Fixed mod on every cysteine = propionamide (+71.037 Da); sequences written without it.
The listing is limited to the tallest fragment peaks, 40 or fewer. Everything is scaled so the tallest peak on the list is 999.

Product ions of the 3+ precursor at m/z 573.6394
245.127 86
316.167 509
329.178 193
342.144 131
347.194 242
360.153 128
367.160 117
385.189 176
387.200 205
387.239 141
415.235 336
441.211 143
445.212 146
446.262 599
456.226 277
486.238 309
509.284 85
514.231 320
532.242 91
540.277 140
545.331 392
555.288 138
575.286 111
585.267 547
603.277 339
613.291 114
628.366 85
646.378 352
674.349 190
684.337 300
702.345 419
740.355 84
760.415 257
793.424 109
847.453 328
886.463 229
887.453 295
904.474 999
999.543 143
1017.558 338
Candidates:
1. ESAPFAVIGSNTVVEAK | very strong
Modified residues: none | Theoretical neutral mass: 1717.8887 Da | Precursor mass error: +4.5 ppm | Cleavages seen: 10 of 16 | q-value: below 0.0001 | Protein match: Septin-5 (SEPTIN5, Q99719) | Residues: 240-256 | Organism: Homo sapiens | Order not fixed by the main ion series: E1-F5, E15-K17
Labelled peaks:
- 245.127: internal-PF
- 316.167: internal-APF
- 347.194: y_3
- 360.153: internal-GSNT
- 367.160: b_4-H2O
- 387.200: internal-APFA
- 415.235: internal-PFAV
- 446.262: y_4
- 509.284: y_10++
- 514.231: b_5-H2O
- 532.242: b_5
- 545.331: y_5
- 575.286: a_6
- 585.267: b_6-H2O
- 603.277: b_6
- 628.366: y_6-H2O
- 646.378: y_6
- 674.349: a_7
- 684.337: b_7-H2O
- 702.345: b_7
- 760.415: y_7
- 847.453: y_8
- 886.463: y_9-H2O
- 887.453: y_9-NH3
- 904.474: y_9
- 999.543: y_10-H2O
- 1017.558: y_10

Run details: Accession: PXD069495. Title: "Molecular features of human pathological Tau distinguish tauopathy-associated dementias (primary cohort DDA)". The sample is from Homo sapiens. Sample conditions: material: cerebral cortex; clinical group: chronic traumatic encephalopathy; extract: sarkosyl-insoluble fraction. Peptides were generated by digestion with trypsin. Which instrument? timsTOF Pro.